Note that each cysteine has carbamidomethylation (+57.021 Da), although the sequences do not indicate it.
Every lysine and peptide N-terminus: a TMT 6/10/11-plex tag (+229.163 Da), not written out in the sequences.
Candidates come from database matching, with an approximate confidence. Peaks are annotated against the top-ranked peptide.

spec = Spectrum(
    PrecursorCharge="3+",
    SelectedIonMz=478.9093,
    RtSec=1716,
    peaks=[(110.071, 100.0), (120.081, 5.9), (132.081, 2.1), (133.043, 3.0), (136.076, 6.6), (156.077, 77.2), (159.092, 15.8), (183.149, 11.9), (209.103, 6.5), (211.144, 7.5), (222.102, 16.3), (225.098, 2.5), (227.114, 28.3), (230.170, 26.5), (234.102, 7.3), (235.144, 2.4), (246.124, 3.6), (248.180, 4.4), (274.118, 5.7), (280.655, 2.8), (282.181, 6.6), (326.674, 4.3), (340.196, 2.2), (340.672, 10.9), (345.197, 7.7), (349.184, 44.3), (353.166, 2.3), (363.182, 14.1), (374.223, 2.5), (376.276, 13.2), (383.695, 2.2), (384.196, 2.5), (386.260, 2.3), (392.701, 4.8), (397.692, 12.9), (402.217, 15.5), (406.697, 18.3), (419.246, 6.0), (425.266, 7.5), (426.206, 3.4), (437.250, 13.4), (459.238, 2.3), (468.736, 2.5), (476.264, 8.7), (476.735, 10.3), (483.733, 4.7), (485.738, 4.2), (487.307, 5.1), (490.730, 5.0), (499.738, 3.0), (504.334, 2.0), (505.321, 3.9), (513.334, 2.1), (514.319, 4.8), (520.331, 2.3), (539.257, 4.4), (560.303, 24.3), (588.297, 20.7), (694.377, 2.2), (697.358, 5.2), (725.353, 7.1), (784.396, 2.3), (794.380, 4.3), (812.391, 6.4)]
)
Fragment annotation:
| m/z | ion |
|---|---|
| 110.07 | immonium H |
| 156.08 | y1+ |
| 159.09 | immonium W |
| 183.15 | internal-PI-CO |
| 209.10 | y2-H2O+ |
| 211.14 | internal-PI |
| 225.10 | internal-HS |
| 227.11 | y2+ |
| 230.17 | whole tag |
| 246.12 | internal-SW-CO |
| 274.12 | internal-SW |
| 282.18 | internal-PIA |
| 340.20 | y3+ |
| 345.20 | b1+ |
| 363.18 | b4++ |
| 374.22 | a2+ |
| 397.69 | b5-H2O++ |
| 402.22 | b2+ |
| 406.70 | b5++ |
| 437.25 | y4+ |
| 490.73 | b6-H2O++ |
| 499.74 | b6++ |
| 539.26 | b7-H2O++ |
| 560.30 | a3+ |
| 588.30 | b3+ |
| 697.36 | a4+ |
| 725.35 | b4+ |
| 784.40 | a5+ |
| 794.38 | b5-H2O+ |
| 812.39 | b5+ |
Ranked matches:
* DGWHSWPIAH, probability 99%
PTMs: only the fixed ones
Molecular formula: C65[13C]4H92N17[15N]O16
Theoretical neutral mass: 1433.7043 Da
Bonds covered: 9 of 9
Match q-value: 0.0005
Protein: Hemopexin (HPX, P02790)
Position in protein: 290-299
Specificity: one end was not made by the enzyme
Order not fixed by the main ion series: none

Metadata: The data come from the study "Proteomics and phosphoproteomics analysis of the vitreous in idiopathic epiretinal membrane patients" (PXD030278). Derived from Homo sapiens. Experimental condition: material: vitreous humor. Digestion enzyme: trypsin. Instrument: Orbitrap Exploris 480, HCD.